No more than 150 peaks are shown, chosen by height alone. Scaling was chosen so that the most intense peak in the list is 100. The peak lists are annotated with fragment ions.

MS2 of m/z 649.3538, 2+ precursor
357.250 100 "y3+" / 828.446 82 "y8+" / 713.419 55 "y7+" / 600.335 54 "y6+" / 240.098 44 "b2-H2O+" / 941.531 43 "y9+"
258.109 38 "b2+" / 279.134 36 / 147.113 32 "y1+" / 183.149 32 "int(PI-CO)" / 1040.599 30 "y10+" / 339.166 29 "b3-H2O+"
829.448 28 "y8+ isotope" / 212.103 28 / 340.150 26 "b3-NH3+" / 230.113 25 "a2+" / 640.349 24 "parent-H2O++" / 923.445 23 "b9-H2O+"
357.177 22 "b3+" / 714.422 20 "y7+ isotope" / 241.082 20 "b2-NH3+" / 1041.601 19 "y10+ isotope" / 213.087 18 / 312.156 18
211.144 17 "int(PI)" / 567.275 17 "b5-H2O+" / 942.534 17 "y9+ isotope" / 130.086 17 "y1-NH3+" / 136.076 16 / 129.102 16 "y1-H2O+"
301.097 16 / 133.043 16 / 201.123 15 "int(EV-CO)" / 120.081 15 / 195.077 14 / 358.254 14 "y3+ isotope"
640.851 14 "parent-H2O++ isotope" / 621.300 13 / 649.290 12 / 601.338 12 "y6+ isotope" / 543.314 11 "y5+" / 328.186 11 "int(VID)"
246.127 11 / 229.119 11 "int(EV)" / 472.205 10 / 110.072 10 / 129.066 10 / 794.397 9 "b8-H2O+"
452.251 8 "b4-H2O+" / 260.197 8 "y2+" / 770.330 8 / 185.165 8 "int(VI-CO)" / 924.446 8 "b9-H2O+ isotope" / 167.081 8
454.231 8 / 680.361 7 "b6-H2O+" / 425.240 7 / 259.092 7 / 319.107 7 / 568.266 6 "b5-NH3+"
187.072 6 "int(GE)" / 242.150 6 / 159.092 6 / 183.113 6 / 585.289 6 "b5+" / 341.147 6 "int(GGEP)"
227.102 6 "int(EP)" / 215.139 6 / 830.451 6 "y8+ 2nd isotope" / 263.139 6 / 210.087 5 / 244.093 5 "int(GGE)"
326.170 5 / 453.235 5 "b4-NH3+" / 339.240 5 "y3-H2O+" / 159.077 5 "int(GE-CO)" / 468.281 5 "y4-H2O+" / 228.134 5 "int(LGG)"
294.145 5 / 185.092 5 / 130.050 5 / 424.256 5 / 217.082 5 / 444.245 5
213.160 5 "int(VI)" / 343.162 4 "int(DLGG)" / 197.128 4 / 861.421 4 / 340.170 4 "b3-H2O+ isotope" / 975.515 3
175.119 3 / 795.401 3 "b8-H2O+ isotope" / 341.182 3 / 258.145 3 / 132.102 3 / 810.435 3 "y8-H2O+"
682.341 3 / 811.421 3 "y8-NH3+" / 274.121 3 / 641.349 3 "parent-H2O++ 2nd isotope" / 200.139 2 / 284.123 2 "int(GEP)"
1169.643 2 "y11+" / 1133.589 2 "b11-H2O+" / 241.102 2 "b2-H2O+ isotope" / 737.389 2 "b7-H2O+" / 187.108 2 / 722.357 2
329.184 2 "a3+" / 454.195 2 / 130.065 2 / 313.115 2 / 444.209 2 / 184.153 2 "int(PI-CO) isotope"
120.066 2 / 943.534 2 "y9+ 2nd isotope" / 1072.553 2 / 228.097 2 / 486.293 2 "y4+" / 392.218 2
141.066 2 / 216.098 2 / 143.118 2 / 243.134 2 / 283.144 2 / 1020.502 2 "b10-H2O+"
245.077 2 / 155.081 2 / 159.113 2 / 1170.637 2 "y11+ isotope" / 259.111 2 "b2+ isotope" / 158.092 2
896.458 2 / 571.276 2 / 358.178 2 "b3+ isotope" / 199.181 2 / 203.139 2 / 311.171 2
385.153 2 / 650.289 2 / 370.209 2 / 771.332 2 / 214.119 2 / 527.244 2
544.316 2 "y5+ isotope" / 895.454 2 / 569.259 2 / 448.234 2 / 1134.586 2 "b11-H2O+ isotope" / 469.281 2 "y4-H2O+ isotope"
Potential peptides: {"QEVIDLGGEPIK": "confident"}
Calculated monoisotopic mass: 1296.6925 Da; Error: +0.4 ppm; Cleavages seen: 11 of 11; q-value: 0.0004; Observed mass: 1296.693 Da; Cleavage: one end was not made by the enzyme; Stretches of unproven order: none

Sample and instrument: The biological material was derived from Homo sapiens. Sputum solubilised with DTT in PBS, centrifuged; RapiGest, iodoacetamide alkylation, trypsin digestion, Evotip C18 desalting; label-free nano-LC-MS/MS on Q Exactive HF, 35 min gradient, data-dependent top-16 HCD, positive mode. Experimental condition: material: sputum. The digesting enzyme was trypsin. The spectra were recorded on Q Exactive HF.